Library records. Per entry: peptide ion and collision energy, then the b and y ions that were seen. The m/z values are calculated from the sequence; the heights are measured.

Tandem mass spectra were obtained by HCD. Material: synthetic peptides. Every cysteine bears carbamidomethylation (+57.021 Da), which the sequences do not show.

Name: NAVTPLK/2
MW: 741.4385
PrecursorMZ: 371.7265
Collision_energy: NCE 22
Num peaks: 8
147.113 54 y1
186.087 39 b2
260.197 11 y2
285.156 9 b3
357.250 68 y3
458.297 89 y4
557.366 100 y5
628.403 24 y6

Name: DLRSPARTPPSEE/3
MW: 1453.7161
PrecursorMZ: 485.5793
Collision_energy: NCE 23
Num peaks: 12
148.060 39 y1
229.118 1 b2
277.103 2 y2
398.725 1 b7^2
449.249 3 b8^2
461.188 1 y4
497.775 2 b9^2
546.301 1 b10^2
558.241 1 y5
589.817 38 b11^2
640.341 4 b6
654.339 100 b12^2

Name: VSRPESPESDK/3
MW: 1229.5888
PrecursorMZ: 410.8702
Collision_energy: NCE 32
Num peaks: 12
147.113 11 y1
262.140 4 y2
288.137 17 y5^2
328.672 3 b6^2
349.172 12 y3
478.214 7 y4
522.751 11 y9^2
566.267 100 y10^2
569.304 14 b5
575.267 16 y5
656.336 7 b6
662.299 4 y6

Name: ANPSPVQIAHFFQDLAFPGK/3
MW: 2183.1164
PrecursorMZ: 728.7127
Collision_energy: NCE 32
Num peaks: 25
147.113 7 y1
186.087 28 b2
204.134 10 y2
283.140 2 b3
301.187 100 y3
370.172 3 b4
448.255 19 y4
519.293 6 y5
632.377 7 y6
653.833 4 y11^2
689.351 3 y12^2
745.893 4 y13^2
747.404 4 y7
809.922 11 y14^2
875.462 5 y8
907.983 39 y16^2
951.499 13 y17^2
991.002 1 b18^2
1000.025 18 y18^2
1022.531 8 y9
1169.599 8 y10
1306.658 8 y11
1377.695 8 y12
1490.779 3 y13
1618.838 1 y14

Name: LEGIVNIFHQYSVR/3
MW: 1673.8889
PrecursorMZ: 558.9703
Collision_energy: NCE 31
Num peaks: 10
175.119 13 y1
243.134 50 b2
300.155 30 b3
582.301 34 y9^2
631.836 56 y10^2
652.341 19 y5
716.888 100 y12^2
781.410 29 y13^2
789.400 26 y6
936.469 30 y7

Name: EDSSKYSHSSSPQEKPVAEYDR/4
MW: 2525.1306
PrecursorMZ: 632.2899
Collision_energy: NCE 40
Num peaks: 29
175.119 34 y1
245.077 9 b2
290.146 2 y2
332.109 2 b3
399.167 1 b11^3
399.169 1 b7^2
419.141 1 b4
425.209 14 y7^2
444.558 1 y11^3
453.209 14 y3
467.699 3 b8^2
489.256 2 y8^2
511.215 3 b9^2
577.276 2 y15^3
582.252 11 y4
598.247 5 b11^2
646.773 2 b12^2
653.289 49 y5
666.333 8 y11^2
709.849 2 y12^2
752.357 24 y6
753.365 14 y13^2
775.324 2 b14^2
796.881 3 y14^2
849.410 100 y7
977.505 7 y8
1106.548 6 y9
1195.486 2 b11
1331.659 2 y11

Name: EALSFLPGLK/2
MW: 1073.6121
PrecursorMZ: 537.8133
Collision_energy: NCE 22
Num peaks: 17
147.113 8 y1
201.087 39 b2
314.171 19 b3
317.218 4 y3
337.715 2 y6^2
381.231 16 y7^2
401.203 8 b4
414.271 79 y4
437.773 32 y8^2
473.292 2 y9^2
527.355 72 y5
548.271 4 b5
661.356 4 b6
674.424 70 y6
761.456 100 y7
874.540 34 y8
945.577 2 y9

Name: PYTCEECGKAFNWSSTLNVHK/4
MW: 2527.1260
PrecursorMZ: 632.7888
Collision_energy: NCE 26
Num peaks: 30
147.113 13 y1
261.123 16 b2
284.172 16 y2
305.687 3 y5^2
356.211 5 y6^2
362.171 5 b3
383.240 5 y3
399.727 21 y7^2
443.243 15 y8^2
497.283 19 y4
536.283 5 y9^2
598.739 5 b10^2
610.367 30 y5
626.637 19 y16^3
651.244 10 b5
672.273 9 b11^2
702.357 6 y12^2
711.415 32 y6
722.995 5 y18^3
729.295 52 b12^2
756.677 25 y19^3
766.404 3 y13^2
780.287 11 b6
798.447 100 y7
811.032 9 y20^3
822.334 13 b13^2
874.930 6 y15^2
885.479 40 y8
940.318 4 b7
1003.973 6 y17^2

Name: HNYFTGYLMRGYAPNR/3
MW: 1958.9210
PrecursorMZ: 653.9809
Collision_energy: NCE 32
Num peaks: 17
175.119 17 y1
252.109 34 b2
386.215 3 y3
415.172 5 b3
417.222 4 y7^2
457.252 3 y4
539.285 3 y9^2
562.241 2 b4
620.315 2 y5
642.303 5 b10^2
649.327 11 y11^2
677.337 9 y6
699.851 18 y12^2
773.385 36 y13^2
787.864 4 b13^2
854.917 88 y14^2
911.938 100 y15^2

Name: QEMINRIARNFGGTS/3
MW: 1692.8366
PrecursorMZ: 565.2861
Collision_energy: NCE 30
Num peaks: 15
104.052 8 M immonium
106.050 49 y1
207.098 15 y2
258.108 9 b2
389.149 2 b3
539.791 3 y10^2
596.813 24 y11^2
653.355 32 y12^2
715.870 2 b12^2
718.875 100 y13^2
738.353 4 y7
744.380 14 b13^2
783.396 30 y14^2
794.904 10 b14^2
922.474 2 y9

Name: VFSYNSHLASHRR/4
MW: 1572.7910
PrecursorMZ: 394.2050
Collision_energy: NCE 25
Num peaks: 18
175.119 7 y1
247.144 6 b2
278.159 1 y4^2
292.835 1 y7^3
313.678 2 y5^2
321.846 1 y8^3
359.860 4 y9^3
370.220 8 y6^2
414.215 16 y10^3
438.749 12 y7^2
443.225 49 y11^3
482.265 28 y8^2
492.248 17 y12^3
539.287 100 y9^2
555.311 1 y4
620.818 54 y10^2
626.348 1 y5
664.334 49 y11^2

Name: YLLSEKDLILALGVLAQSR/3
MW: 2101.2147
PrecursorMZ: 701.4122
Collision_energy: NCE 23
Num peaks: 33
175.119 4 y1
262.151 7 y2
277.155 7 b2
390.210 15 y3
422.256 9 y8^2
457.775 4 y9^2
461.247 49 y4
514.317 5 y10^2
538.305 8 b9^2
574.331 48 y5
594.847 25 b10^2
606.313 3 b5
630.366 62 b11^2
673.399 28 y6
686.908 22 b12^2
715.419 59 b13^2
730.421 100 y7
764.953 34 b14^2
821.495 11 b15^2
843.505 21 y8
849.435 1 b7
856.999 7 y16^2
857.013 7 b16^2
913.541 7 y17^2
914.542 10 y9
921.043 1 b17^2
962.519 4 b8
964.559 3 b18^2
1027.626 4 y10
1075.603 19 b9
1188.688 7 b10
1259.725 23 b11
1429.830 4 b13